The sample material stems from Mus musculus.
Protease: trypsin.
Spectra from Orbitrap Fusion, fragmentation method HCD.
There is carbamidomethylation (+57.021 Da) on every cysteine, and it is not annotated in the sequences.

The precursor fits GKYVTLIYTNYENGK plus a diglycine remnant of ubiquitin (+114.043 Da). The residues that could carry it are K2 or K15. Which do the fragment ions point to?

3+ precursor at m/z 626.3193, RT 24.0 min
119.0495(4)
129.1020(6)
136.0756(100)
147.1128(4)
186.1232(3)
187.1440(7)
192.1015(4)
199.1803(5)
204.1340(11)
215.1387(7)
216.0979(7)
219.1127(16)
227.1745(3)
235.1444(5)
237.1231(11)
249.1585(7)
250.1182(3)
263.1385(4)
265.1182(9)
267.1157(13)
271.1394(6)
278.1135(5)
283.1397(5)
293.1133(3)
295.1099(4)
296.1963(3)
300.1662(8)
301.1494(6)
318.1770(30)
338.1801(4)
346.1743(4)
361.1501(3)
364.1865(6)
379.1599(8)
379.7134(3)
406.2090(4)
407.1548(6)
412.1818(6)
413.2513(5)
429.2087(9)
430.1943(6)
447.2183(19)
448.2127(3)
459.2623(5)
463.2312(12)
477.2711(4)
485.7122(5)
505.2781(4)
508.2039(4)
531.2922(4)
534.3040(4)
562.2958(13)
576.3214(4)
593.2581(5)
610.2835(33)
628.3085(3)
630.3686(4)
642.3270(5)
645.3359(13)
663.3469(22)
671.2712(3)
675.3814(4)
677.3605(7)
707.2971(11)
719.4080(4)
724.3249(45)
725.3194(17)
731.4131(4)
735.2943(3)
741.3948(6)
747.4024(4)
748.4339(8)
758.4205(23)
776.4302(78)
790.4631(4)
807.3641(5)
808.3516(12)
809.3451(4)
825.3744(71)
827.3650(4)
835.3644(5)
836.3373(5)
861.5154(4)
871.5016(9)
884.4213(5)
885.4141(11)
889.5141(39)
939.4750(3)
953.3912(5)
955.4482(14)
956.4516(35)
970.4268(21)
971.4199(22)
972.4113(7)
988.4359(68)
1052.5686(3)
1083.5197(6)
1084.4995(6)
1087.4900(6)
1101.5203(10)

It sits on K2: GK[+114.0429]YVTLIYTNYENGK. A fit to b6 at 776.4302, y7 at 825.3744 and y8 at 988.4359 is obtained with K2 and not with K15.

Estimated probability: 99%
Peak assignments: y1-H2O at 129.1020; immonium Y at 136.0756; y1 at 147.1128; y2-H2O at 186.1232; TL-CO internal at 187.1440; LI-CO internal at 199.1803; y2 at 204.1340; TL internal at 215.1387; TN internal at 216.0979; LI internal at 227.1745; YV-CO internal at 235.1444; YT-CO internal at 237.1231; NY-CO internal at 250.1182; YV internal at 263.1385; YT internal at 265.1182; NY internal at 278.1135; b2-NH3 at 283.1397; YE internal at 293.1133; b2 at 300.1662; y3-NH3 at 301.1494; y3 at 318.1770; YVT-H2O internal at 346.1743; YTN-H2O internal at 361.1501; YVT internal at 364.1865; YTN internal at 379.1599; b6-H2O++ at 379.7134; K[+114.0429]Y internal at 406.2090; NYE internal at 407.1548; y4-H2O at 429.2087; y4-NH3 at 430.1943; y4 at 447.2183; b3 at 463.2312; YVTL internal at 477.2711; y8-H2O++ at 485.7122; K[+114.0429]YV internal at 505.2781; TNYE internal at 508.2039; a4 at 534.3040; b4 at 562.2958; y5-NH3 at 593.2581; y5 at 610.2835; b5-H2O at 645.3359; b5 at 663.3469; y6-NH3 at 707.2971; y6 at 724.3249; a6 at 748.4339; b6-H2O at 758.4205; b6 at 776.4302; y7-H2O at 807.3641; y7-NH3 at 808.3516; y7 at 825.3744; a7 at 861.5154; b7-H2O at 871.5016; b7 at 889.5141; y8-H2O at 970.4268; y8 at 988.4359; b8 at 1052.5686; y9-H2O at 1083.5197; y9-NH3 at 1084.4995; y9 at 1101.5203